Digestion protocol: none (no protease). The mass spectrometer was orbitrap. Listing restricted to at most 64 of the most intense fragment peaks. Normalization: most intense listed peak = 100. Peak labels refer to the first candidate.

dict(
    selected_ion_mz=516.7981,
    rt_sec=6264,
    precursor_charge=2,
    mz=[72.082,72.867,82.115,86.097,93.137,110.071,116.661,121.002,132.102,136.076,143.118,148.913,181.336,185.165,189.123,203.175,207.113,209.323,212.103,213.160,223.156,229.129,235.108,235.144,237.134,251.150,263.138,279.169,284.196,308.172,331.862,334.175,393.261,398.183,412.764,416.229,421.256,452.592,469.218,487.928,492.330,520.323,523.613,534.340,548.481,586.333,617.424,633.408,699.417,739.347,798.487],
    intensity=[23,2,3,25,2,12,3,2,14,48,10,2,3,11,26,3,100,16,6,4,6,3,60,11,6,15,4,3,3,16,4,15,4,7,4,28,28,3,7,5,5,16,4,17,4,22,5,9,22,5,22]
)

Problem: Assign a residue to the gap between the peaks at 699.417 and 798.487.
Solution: For a gap of 99.070, the match is valine (V), with residue mass 99.068.

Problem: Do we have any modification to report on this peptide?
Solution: No.

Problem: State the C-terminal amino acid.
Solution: It is phenylalanine (F).

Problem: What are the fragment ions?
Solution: {"279.169": "y2", "416.229": "y3", "586.333": "y5", "699.417": "y6", "798.487": "y7", "235.108": "b2", "334.175": "b3", "207.113": "a2", "185.165": "int VI-CO", "213.160": "int VI", "223.156": "int HL-CO", "235.144": "int YV-CO", "237.134": "int VH", "251.150": "int HL", "263.138": "int YV", "284.196": "int VIA", "308.172": "int AVH", "421.256": "int IAVH", "72.082": "immonium V", "86.097": "immonium L/I", "110.071": "immonium H", "136.076": "immonium Y"}

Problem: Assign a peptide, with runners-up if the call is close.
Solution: AYVIAVHLF
Match confidence: 99%

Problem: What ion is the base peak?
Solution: m/z 207.113 is labelled a2, which refers to the first 2 residues (AY), charge 1+, minus CO.

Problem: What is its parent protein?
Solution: Teneurin-1 (TENM1, Q9UKZ4), residues 335 to 343.

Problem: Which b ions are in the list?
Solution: b2 and b3.